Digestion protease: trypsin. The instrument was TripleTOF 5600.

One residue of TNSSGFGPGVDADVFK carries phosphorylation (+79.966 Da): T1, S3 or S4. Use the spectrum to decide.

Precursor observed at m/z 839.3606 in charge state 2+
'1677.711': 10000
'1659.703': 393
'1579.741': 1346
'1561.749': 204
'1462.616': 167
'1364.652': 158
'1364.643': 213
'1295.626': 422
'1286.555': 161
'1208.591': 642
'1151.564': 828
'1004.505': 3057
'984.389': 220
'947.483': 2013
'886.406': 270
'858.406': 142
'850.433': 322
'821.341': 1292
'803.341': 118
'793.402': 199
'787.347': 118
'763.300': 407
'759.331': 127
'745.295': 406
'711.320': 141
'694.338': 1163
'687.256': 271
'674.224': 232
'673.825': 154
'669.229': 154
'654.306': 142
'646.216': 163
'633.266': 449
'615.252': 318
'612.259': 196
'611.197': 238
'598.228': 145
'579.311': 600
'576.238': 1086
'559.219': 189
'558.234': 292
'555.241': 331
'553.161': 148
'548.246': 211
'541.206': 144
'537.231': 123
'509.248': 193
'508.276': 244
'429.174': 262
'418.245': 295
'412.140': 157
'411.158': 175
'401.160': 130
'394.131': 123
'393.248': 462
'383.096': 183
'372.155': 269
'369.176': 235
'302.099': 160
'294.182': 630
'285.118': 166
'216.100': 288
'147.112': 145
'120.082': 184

The peptide is TNS(+79.97)SGFGPGVDADVFK, with the modification on S3. b3 at 383.096 and y13 at 1295.626 can be matched with the modification on S3, but not with it on S4. Fits S3, not T1: b2 at 216.100 and y14 at 1462.616.

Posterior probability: 95%
Marked peaks: 147.11: y1 +K; 294.18: y2 +F; 393.25: y3 +V; 508.28: y4 +D; 579.31: y5 +A; 694.34: y6 +D; 793.40: y7 +V; 850.43: y8 +G; 947.48: y9 +P; 1004.51: y10 +G; 1151.56: y11 +F; 1208.59: y12 +G; 1295.63: y13 +S; 1462.62: y14 +S(+79.97); 216.10: b2 +TN; 383.10: b3 +S(+79.97); 674.22: b6 +SGF; 984.39: b10; 1364.65: y14-H3PO4; 285.12: b3-H3PO4; 372.16: b4-H3PO4; 429.17: b5-H3PO4; 576.24: b6-H3PO4; 633.27: b7-H3PO4; 787.35: b9-H3PO4; 886.41: b10-H3PO4; 1286.56: b14-H3PO4; 1677.71: precursor; 302.10: int DAD; 369.18: int PGVD; 555.24: int PGVDAD; 120.08: F immonium